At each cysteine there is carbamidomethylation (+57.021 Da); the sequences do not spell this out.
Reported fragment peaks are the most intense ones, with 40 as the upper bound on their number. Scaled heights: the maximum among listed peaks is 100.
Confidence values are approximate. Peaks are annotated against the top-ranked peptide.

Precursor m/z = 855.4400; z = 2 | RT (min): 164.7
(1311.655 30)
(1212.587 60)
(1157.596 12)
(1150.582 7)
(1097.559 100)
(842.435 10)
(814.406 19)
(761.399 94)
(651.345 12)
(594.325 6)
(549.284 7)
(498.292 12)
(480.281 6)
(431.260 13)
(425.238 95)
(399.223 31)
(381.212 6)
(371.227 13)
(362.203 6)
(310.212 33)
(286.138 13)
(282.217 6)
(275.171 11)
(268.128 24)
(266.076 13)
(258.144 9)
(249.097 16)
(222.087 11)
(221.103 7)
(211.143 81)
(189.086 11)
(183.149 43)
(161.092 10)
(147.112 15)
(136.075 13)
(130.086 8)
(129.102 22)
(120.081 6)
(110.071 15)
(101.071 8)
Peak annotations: 147.112 [y1] | 275.171 [y2] | 431.260 [y4] | 594.325 [y5] | 651.345 [y6] | 814.406 [y7] | 1097.559 [y10] | 549.284 [y10^2+] | 1212.587 [y11] | 1311.655 [y12] | 761.399 [y14^2+] | 189.086 [b2] | 286.138 [b3] | 399.223 [b4] | 498.292 [b5] | 129.102 [y1-H2O] | 130.086 [y1-NH3] | 268.128 [b3-H2O] | 381.212 [b4-H2O] | 480.281 [b5-H2O] | 161.092 [a2] | 258.144 [a3] | 371.227 [a4] | 183.149 [internal PL-CO] | 211.143 [internal PL] | 310.212 [internal PLV] | 425.238 [internal PLVD] | 101.071 [Imm-Q] | 136.075 [Imm-Y]
Putative peptide: STPLVDPSVYGYGVQK (firm, 99%)
Calculated mass: 1708.8672 Da; Intensity explained: 88%; Backbone bonds with an ion: 11 of 15; Protein: Far upstream element-binding protein 3 (FUBP3, Q96I24); Location: 42-57; Neutral mass: 1708.865 Da; Order taken from the database: S1-T2, P7-V9, G13-V14

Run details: The sample comes from Homo sapiens. Conditions of this sample: strain: K562; material: nuclei; treatment: UV crosslinking; dose: 0.4 J/cm2 UVC; extract: serial poly(A) RNA interactome capture; method: nanoLC-MS/MS Q Exactive Plus, data-dependent; fraction: strong anion exchange pH 11. Peptides were fragmented with HCD.